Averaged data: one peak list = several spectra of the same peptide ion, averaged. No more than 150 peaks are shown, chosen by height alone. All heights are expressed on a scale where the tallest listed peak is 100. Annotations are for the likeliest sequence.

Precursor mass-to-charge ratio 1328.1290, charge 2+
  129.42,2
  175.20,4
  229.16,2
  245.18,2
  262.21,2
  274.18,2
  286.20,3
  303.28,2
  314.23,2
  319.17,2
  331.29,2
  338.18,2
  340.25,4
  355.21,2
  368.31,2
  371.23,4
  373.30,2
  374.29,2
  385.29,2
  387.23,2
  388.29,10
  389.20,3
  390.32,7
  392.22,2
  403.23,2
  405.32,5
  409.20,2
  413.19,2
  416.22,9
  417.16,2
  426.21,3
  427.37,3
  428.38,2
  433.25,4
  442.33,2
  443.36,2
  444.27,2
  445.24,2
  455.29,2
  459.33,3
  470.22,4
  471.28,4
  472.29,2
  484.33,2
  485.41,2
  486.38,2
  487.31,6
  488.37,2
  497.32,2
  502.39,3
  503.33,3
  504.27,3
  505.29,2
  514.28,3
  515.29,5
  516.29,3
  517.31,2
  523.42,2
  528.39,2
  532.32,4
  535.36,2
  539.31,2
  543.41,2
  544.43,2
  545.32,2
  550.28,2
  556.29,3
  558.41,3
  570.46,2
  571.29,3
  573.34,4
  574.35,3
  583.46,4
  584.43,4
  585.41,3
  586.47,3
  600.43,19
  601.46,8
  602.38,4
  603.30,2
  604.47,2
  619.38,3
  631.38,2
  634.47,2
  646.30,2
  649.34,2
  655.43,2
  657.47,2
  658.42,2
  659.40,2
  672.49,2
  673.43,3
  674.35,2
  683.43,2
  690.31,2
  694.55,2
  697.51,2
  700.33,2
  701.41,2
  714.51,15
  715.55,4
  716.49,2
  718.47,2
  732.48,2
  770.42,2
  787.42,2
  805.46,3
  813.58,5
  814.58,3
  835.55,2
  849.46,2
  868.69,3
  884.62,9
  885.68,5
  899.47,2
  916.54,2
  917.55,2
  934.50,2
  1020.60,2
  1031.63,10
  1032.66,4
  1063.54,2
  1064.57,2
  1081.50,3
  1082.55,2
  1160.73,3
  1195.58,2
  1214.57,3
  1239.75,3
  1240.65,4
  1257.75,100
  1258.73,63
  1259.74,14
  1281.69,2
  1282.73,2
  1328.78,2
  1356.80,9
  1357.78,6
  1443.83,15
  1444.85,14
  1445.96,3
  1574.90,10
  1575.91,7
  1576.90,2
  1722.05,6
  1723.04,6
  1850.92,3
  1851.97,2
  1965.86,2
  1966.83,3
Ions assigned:
* 175.20 = y1
* 303.28 = y2
* 390.32 = y3
* 503.33 = y4
* 600.43 = y5
* 714.51 = y6
* 813.58 = y7
* 884.62 = y8
* 1031.63 = y9
* 1160.73 = y10
* 1257.75 = y11
* 1356.80 = y12
* 1443.83 = y13
* 1574.90 = y14
* 1722.05 = y15
* 1850.92 = y16
* 433.25 = b5
* 532.32 = b6
* 619.38 = b7
* 690.31 = b8
* 805.46 = b9
* 934.50 = b10
* 1081.50 = b11
* 373.30 = y3-NH3
* 583.46 = y5-NH3
* 697.51 = y6-NH3
* 1239.75 = y11-H2O
* 1240.65 = y11-NH3
* 416.22 = b5-NH3
* 514.28 = b6-H2O
* 515.29 = b6-NH3
* 673.43 = b8-NH3
* 917.55 = b10-NH3
* 1063.54 = b11-H2O
* 1281.69 = b13-H2O
* 405.32 = a5
* 504.27 = a6
* 417.16 = b5-NH3 M+1
* 715.55 = y6 M+1
* 814.58 = y7 M+1
* 885.68 = y8 M+1
* 1032.66 = y9 M+1
* 1082.55 = b11 M+1
* 1258.73 = y11 M+1
* 1282.73 = b13-H2O M+1
* 1357.78 = y12 M+1
* 1444.85 = y13 M+1
* 1575.91 = y14 M+1
* 1723.04 = y15 M+1
* 1851.97 = y16 M+1
Possible sequences:
- NGGGFVSADEFMSVPEFAVNPLSQR (99%)
Modified residues: none
Chemical formula: C117H175N31O38S
Calculated monoisotopic mass: 2654.2435 Da
Matched intensity: 62%
Cleavages seen: 20 of 24

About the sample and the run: Organism of origin: Zea mays. For these spectra the fragmentation method was HCD. Fragment tolerance: 0.5 m/z.